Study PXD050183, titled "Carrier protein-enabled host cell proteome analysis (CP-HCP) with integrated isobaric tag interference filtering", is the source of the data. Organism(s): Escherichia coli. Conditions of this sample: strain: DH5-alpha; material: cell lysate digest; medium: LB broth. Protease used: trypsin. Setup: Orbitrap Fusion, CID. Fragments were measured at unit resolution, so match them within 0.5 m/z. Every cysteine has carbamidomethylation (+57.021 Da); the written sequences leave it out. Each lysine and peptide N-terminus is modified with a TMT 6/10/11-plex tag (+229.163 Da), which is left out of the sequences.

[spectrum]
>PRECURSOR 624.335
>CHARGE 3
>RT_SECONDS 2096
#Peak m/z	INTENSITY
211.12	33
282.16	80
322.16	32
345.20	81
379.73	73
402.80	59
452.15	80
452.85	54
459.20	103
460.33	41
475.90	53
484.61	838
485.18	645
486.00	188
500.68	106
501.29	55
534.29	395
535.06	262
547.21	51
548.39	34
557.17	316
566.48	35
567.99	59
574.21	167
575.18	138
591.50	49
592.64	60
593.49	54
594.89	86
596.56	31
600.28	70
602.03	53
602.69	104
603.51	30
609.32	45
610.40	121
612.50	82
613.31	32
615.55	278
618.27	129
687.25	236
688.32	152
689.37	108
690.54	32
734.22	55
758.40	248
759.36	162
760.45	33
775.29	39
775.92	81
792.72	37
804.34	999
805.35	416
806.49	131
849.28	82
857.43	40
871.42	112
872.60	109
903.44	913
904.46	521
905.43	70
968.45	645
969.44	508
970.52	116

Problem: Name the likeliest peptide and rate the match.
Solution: ETSAADVPLAIDHFR, probability 99%

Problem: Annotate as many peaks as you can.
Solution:
322.16 → y2
345.20 → b5++
379.73 → y6++
452.15 → b7++
459.20 → y3
484.61 → y8++
500.68 → b8++
534.29 → y9++
547.21 → b3
557.17 → b9++
574.21 → y4
600.28 → b4-H2O
618.27 → b4
687.25 → y5
758.40 → y6
775.29 → b13++
804.34 → b6
805.35 → b6 isotope
849.28 → b14++
871.42 → y7
903.44 → b7
904.46 → b7 isotope
968.45 → y8
969.44 → y8 isotope

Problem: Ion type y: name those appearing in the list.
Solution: y2, y3, y4, y5, y6, y7, y8 and y9.

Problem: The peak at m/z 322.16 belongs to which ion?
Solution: That peak, m/z 322.16, is y2: the last 2 residues (FR), charge 1+.

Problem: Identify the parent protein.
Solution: Aldehyde dehydrogenase B (aldB, P37685), residues 118 to 132.